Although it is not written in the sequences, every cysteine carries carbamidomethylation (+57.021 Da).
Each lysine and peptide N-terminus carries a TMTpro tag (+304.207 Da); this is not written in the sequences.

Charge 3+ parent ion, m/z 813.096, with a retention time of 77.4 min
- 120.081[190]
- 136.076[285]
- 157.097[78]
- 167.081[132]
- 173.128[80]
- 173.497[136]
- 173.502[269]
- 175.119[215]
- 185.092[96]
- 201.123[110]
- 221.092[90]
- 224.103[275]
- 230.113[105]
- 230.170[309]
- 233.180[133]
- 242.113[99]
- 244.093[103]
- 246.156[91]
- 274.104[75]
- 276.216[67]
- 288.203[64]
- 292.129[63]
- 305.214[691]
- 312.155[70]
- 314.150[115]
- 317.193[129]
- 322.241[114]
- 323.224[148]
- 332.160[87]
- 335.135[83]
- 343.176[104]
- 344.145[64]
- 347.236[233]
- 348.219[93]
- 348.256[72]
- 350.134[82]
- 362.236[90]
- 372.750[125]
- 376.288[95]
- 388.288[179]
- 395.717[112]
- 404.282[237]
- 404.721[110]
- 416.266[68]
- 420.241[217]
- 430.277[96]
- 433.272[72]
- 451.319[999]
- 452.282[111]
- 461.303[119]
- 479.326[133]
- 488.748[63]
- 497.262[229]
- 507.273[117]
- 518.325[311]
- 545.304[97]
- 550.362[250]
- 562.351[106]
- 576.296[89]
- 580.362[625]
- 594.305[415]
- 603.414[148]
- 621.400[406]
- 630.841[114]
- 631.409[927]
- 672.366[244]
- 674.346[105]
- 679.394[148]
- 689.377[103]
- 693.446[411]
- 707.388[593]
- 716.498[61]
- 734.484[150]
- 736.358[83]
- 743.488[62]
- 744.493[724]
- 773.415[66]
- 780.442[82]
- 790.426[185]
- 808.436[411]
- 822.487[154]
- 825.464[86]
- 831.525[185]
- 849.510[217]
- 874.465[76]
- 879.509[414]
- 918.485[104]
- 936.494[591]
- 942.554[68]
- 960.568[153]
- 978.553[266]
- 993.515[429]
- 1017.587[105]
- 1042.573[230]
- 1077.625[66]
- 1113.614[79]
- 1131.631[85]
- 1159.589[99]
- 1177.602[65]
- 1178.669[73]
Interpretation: DSSITQGPSFAYGELEK [high]
Mods: only the fixed ones | Formula: C96[13C]14H171N21[15N]4O36 | Calculated mass: 2436.2670 Da | Matched intensity: 46% | Bonds covered: 15 of 16 | Precursor neutral mass: 2436.266 Da | Order not shown by the fragments: P8-S9
Ions assigned: imm(F) 120.081; imm(Y) 136.076; int GPS-H2O 224.103; int GPS 242.113; int AYG 292.129; whole tag 305.214; int PSF-H2O 314.150; int PSF 332.160; int YGE 350.134; b1 420.241; y1 451.319; b2 507.273; y2-H2O 562.351; b3-H2O 576.296; y2 580.362; b3 594.305; y8²⁺ 630.841; a4 679.394; b4-H2O 689.377; y3 693.446; b4 707.388; a5 780.442; b5-H2O 790.426; b5 808.436; y4 822.487; y5 879.509; b6-H2O 918.485; b6 936.494; b7 993.515; y6 1042.573; y7 1113.614; b9-H2O 1159.589; b9 1177.602

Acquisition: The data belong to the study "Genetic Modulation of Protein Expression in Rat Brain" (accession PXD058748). The sample under study is from Rattus norvegicus. Sample details: material: whole brain. Digestion of the proteins employed trypsin. Instrument: Orbitrap Fusion (fragmentation by HCD).